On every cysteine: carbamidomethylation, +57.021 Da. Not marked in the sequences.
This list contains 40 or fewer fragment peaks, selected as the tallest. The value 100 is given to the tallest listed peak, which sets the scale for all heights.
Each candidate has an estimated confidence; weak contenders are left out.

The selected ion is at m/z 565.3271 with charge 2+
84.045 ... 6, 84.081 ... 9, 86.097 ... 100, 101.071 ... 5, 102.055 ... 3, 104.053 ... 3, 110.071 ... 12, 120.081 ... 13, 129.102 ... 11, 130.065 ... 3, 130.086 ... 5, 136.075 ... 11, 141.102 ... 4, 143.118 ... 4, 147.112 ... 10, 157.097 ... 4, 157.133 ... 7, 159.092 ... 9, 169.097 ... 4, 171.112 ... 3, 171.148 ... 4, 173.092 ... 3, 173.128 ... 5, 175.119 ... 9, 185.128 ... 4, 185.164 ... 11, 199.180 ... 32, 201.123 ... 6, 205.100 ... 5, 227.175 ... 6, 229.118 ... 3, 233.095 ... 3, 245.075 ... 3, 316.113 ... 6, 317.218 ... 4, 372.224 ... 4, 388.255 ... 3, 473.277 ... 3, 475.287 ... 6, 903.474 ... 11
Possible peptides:
#1 LIDEAISAGLK, probability 99%
Modified residues: none
Monoisotopic mass: 1128.6390 Da
Mass error: +0.5 ppm
Explained intensity: 69%
Cleavages seen: 5 of 10
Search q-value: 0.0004
Residues the ladder does not order: D3-I6, G9-L10
Peaks accounted for: L/I immonium = 86.097 | a2 = 199.180 | y1-18 = 129.102 | y9 = 903.474 | y1 = 147.112 | K-17 immonium = 84.081 | int. AI-28 = 157.133 | y5 = 475.287 | b2 = 227.175 | E-18 immonium = 84.045 | int. DEA = 316.113 | int. IS = 201.123 | y1-17 = 130.086 | int. IS-28 = 173.128 | int. GL-28 = 143.118 | y3 = 317.218 | int. AI = 185.128 | int. ID = 229.118 | int. DE = 245.075 | int. GL = 171.112 | y4 = 388.255 | E immonium = 102.055

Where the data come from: Sample conditions: organism: human gut metagenome; material: feces. Protein digestion was performed with trypsin. Data acquired on Q Exactive HF.